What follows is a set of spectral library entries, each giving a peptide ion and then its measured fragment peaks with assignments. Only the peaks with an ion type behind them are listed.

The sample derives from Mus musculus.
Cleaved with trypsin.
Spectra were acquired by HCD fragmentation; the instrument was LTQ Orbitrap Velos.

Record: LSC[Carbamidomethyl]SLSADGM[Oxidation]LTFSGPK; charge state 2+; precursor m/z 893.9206
129.102 222 y1-H2O
133.043 120 immonium C(cam)
147.112 144 y1
173.129 265 a2
183.114 128 b2-H2O
201.123 263 b2
244.165 491 y2
301.188 706 y3
370.204 308 y4-H2O
388.219 999 y4
535.286 553 y5
636.333 679 y6
749.415 438 y7
Reliability: 0.98

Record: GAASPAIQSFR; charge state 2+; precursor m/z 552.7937
84.045 115 immonium Q-NH3
86.097 382 immonium L/I
101.071 477 a2
112.088 67 immonium R-NH3
115.087 69 internal AA-CO
120.081 208 immonium F
129.066 863 b2
131.082 145 internal AS-CO
141.102 275 internal PA-CO
143.081 105 internal AA
157.096 124 internal SP-CO
158.092 148 y1-NH3
159.075 319 internal AS
167.080 67 internal SP-H2O
169.097 572 internal PA
172.109 34 a3
175.119 518 y1
182.090 34 b3-H2O
185.093 105 internal SP
198.086 80 internal QS-H2O
200.103 706 b3
216.097 67 internal QS
230.115 46 internal AAS
235.107 32 internal SF
238.118 110 internal ASP-H2O
256.129 152 internal ASP
259.141 56 a4
269.122 143 b4-H2O
282.181 156 internal PAI
287.135 179 b4
305.161 114 y2-NH3
322.189 141 y2
363.167 26 internal QSF
409.219 244 y3
409.730 266 y7++
497.272 33 internal PAIQS
519.264 61 y4-H2O
520.256 126 y4-NH3
537.277 472 y4
650.360 534 y5
721.399 559 y6
801.421 71 y7-NH3
818.452 999 y7
905.482 123 y8
Reliability: 0.99

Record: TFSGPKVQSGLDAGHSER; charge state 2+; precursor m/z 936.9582
143.118 16 internal GL-CO
171.113 16 internal GL
175.119 92 y1
200.140 28 internal VQ-CO
216.097 34 internal QS
228.134 352 internal VQ
258.145 173 internal SGL
266.124 15 internal AGH
273.120 17 internal QSG
304.159 32 y2
315.165 85 internal VQS
353.155 17 internal AGHS
372.189 41 internal VQSG
373.174 47 internal SGLD
386.203 41 internal QSGL
471.226 22 y9++
505.738 18 y10-H2O++
511.228 24 y4-NH3
514.741 57 y10++
528.257 48 y4
568.248 19 y5-NH3
569.768 39 y11-H2O++
570.261 97 y11-NH3++
585.274 109 y5
628.306 102 y12++
628.806 105 y12++ M+1
656.310 523 y6
771.337 148 y7
866.413 14 y8-H2O
884.422 38 y8
941.444 93 y9
1010.456 20 y10-H2O
1011.453 23 y10-NH3
1028.473 389 y10
1139.508 18 y11-NH3
1237.600 45 y12-H2O
1255.590 999 y12
Reliability: 0.90